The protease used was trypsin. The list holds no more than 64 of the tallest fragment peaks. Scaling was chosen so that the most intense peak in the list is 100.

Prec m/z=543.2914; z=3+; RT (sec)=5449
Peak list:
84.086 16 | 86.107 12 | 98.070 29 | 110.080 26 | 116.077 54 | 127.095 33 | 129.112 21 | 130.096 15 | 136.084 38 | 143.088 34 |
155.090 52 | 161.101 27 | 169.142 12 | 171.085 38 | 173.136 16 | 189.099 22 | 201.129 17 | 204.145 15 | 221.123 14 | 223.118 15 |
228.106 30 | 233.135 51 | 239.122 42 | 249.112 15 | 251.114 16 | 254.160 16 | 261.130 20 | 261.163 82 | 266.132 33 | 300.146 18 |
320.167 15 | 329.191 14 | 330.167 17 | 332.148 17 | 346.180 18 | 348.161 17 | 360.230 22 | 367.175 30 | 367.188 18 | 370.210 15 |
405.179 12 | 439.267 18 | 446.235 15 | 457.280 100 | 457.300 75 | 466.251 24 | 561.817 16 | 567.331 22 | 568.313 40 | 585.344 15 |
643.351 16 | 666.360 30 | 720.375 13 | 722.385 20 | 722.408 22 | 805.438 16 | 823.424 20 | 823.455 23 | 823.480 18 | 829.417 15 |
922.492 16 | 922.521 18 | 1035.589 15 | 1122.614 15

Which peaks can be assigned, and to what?
y4 = 360.230, y5 = 457.280, y6 = 585.344, y7 = 722.385, y8 = 823.455, y9 = 922.521, y10 = 1035.589, y11 = 1122.614, y11 2+ = 561.817, y12 2+ = 643.351, y14 2+ = 720.375, y6-NH3 = 568.313, y8-H2O = 805.438, int. THQ = 367.175, int. GPYS = 405.179

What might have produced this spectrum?
STGPYSLVTHQPVGGK (confidence 0.99)